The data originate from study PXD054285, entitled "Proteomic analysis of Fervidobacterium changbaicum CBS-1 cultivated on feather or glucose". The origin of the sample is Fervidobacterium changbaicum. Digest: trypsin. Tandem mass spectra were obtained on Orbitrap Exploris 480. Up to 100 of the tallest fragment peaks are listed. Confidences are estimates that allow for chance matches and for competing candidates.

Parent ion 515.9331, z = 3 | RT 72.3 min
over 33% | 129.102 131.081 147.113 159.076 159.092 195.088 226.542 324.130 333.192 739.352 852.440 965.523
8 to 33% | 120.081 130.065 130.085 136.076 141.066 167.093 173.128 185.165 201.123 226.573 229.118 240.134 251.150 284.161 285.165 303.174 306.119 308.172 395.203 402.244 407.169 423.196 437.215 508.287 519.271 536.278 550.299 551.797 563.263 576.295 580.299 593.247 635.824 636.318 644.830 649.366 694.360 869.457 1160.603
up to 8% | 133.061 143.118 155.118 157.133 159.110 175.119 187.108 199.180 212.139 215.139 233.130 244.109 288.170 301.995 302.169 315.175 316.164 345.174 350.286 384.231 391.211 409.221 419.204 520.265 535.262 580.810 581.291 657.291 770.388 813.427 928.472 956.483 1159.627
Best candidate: GTVEGHIIYGWWK - almost certain, 99%
Modifications: none
Bond coverage: 11 of 12
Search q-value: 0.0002
From protein: Glucose-1-phosphate thymidylyltransferase (CBS1_06870, A0ABX5QT57)
Position in protein: 208-220
Protein's organism: Fervidobacterium changbaicum
Measured neutral mass: 1544.777 Da
What each peak is:
| m/z | ion |
|---|---|
| 129.102 | y1-H2O |
| 130.085 | y1-NH3 |
| 131.081 | a2 |
| 136.076 | immonium Y |
| 141.066 | b2-H2O |
| 147.113 | y1 |
| 159.076 | b2 |
| 159.092 | immonium W |
| 167.093 | GH-CO internal |
| 173.128 | TV-CO internal |
| 195.088 | GH internal |
| 201.123 | TV internal |
| 229.118 | VE internal |
| 240.134 | b3-H2O |
| 244.109 | GW internal |
| 251.150 | HI internal |
| 306.119 | EGH-H2O internal |
| 308.172 | GHI internal |
| 316.164 | y2-NH3 |
| 324.130 | EGH internal |
| 333.192 | y2 |
| 407.169 | YGW internal |
| 423.196 | VEGH internal |
| 437.215 | EGHI internal |
| 519.271 | y3 |
| 551.797 | y8²⁺ |
| 563.263 | b6-H2O |
| 576.295 | y4 |
| 580.299 | y9²⁺ |
| 593.247 | YGWW internal |
| 635.824 | y10-H2O²⁺ |
| 636.318 | y10-NH3²⁺ |
| 644.830 | y10²⁺ |
| 694.360 | b7 |
| 739.352 | y5 |
| 852.440 | y6 |
| 965.523 | y7 |
| 1159.627 | y9 |